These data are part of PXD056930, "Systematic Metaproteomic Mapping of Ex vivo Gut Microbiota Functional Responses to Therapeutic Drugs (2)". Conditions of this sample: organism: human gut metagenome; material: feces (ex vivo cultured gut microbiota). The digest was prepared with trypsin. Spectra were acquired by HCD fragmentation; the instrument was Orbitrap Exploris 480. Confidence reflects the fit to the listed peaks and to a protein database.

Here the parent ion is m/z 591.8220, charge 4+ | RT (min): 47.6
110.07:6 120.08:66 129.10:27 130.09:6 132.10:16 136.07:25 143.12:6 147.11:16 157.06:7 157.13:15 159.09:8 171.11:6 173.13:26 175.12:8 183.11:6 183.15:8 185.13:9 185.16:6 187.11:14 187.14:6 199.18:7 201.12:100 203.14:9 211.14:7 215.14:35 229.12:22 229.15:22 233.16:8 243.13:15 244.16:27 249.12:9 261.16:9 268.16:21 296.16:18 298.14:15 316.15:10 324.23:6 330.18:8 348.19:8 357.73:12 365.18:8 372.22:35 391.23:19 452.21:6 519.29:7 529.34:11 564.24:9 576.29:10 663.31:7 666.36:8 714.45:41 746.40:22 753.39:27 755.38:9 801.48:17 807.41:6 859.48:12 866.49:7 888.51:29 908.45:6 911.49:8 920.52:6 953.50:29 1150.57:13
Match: unassigned
Precursor neutral mass: 2363.259 Da